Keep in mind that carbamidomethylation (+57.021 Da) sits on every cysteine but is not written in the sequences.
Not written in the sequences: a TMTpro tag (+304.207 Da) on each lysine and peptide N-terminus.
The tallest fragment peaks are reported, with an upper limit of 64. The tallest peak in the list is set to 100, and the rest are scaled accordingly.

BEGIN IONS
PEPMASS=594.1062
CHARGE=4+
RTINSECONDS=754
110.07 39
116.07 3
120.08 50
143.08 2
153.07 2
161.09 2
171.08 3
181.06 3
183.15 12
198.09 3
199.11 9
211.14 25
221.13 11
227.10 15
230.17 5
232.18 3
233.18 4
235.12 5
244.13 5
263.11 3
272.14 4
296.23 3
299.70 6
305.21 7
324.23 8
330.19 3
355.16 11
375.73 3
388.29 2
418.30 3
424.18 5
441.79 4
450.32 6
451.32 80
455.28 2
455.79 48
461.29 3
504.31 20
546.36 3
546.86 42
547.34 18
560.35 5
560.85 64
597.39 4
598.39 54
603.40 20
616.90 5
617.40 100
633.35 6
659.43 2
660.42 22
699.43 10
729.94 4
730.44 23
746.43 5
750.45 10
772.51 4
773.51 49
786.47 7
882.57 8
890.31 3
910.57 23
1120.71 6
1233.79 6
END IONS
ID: LELLHPIIPEQSTFK 99%
Modifications: only the fixed ones
Molecular formula: C99[13C]14H183N21[15N]4O29
Theoretical neutral mass: 2372.3965 Da
Precursor mass error: -0.3 ppm
Bonds covered: 13 of 14
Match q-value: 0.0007
Source protein: Protein SGT1 homolog (SUGT1, Q9Y2Z0)
Species: Homo sapiens
Neutral mass: 2372.396 Da
Residues the ladder does not order: P9-E10
Fragment assignments: [(617.40, "b(8)²⁺"), (451.32, "y(1)"), (560.85, "b(7)²⁺"), (598.39, "y(2)"), (120.08, "imm(F)"), (773.51, "b(4)"), (455.79, "b(5)²⁺"), (110.07, "imm(H)"), (211.14, "PI internal"), (730.44, "b(10)²⁺"), (910.57, "b(5)"), (660.42, "b(3)"), (504.31, "b(6)²⁺"), (547.34, "b(2)"), (227.10, "PE internal"), (183.15, "PI-CO internal"), (355.16, "PEQ internal"), (699.43, "y(3)"), (199.11, "PE-CO internal"), (882.57, "a(5)"), (324.23, "PII internal"), (786.47, "y(4)"), (305.21, "tag ion"), (1233.79, "b(8)"), (1120.71, "b(7)"), (299.70, "y(2)²⁺"), (235.12, "HP internal"), (461.29, "LLHP internal"), (418.30, "b(1)")]

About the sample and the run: Sample organism: Homo sapiens. The proteins had been digested by trypsin. Data were collected with HCD fragmentation on Orbitrap Astral.